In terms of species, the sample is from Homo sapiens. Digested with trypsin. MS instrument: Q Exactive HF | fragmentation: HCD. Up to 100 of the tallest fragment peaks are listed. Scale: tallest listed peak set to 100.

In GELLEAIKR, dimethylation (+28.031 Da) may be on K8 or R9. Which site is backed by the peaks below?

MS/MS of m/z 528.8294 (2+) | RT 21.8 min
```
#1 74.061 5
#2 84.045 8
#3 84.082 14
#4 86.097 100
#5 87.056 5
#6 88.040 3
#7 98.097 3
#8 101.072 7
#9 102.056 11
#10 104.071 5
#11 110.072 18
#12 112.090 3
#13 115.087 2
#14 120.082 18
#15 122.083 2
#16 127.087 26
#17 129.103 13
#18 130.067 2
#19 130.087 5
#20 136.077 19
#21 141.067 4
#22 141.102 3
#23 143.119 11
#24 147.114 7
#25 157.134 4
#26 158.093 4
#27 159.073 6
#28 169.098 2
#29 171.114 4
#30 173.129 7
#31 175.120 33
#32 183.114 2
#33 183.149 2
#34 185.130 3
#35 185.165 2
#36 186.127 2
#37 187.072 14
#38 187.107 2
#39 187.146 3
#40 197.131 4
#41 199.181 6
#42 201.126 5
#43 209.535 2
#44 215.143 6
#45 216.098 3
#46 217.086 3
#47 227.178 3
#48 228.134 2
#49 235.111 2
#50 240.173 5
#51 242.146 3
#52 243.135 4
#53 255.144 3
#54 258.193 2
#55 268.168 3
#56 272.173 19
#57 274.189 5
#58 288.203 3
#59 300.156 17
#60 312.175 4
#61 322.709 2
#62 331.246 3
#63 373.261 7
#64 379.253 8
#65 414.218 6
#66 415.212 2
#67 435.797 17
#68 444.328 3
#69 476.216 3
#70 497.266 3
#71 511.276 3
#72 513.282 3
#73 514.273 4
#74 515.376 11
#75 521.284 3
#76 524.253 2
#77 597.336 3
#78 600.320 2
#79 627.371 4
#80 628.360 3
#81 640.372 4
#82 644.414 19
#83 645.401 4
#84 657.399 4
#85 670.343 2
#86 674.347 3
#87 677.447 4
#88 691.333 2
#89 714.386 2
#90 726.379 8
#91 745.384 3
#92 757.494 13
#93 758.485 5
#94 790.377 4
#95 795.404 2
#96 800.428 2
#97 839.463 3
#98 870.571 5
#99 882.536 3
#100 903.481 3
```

The assignment to K8 agrees with y(1) at 175.120 and b(8) at 882.536, while the assignment to R9 does not. With the modification at K8, the peptide reads GELLEAIK[Dimethyl]R.

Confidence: 0.90
Marked peaks:
| m/z | ion |
|---|---|
| 84.05 | imm. E-H2O |
| 86.10 | imm. L/I |
| 102.06 | imm. E |
| 158.09 | y(1)-NH3 |
| 159.07 | a(2) |
| 175.12 | y(1) |
| 187.07 | b(2) |
| 300.16 | b(3) |
| 322.71 | y(5)^2 |
| 331.25 | y(2) |
| 379.25 | y(6)^2 |
| 435.80 | y(7)^2 |
| 444.33 | y(3) |
| 515.38 | y(4) |
| 644.41 | y(5) |
| 757.49 | y(6) |
| 870.57 | y(7) |
| 882.54 | b(8) |